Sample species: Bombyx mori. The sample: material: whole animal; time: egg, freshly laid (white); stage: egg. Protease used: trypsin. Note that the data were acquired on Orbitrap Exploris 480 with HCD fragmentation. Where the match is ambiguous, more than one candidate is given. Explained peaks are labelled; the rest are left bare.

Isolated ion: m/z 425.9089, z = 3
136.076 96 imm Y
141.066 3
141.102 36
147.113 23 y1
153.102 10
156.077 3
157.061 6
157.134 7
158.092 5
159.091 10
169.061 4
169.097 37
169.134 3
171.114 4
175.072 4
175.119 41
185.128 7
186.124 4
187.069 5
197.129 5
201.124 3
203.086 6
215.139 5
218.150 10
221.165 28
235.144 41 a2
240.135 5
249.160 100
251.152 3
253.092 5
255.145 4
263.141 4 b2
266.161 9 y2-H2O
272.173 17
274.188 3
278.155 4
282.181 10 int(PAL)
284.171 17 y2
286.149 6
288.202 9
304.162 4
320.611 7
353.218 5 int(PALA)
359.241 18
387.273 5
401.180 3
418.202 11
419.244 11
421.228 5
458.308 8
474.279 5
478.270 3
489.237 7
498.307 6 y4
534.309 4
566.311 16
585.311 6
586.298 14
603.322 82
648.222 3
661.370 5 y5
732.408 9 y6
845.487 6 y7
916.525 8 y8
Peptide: YVPALAYTIHK (almost certain, 99%)
Chemical formula: C62H94N14O15
Theoretical neutral mass: 1274.7023 Da
Precursor error: +2.0 ppm
Intensity explained: 28%
Cleavages seen: 8 of 10
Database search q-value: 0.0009
Protein: Carboxypeptidase (101740973, A0A8R1WLE0)
Protein positions: 204-214
Measured neutral mass: 1274.705 Da
Order not fixed by the main ion series: Y1-V2, T8-I9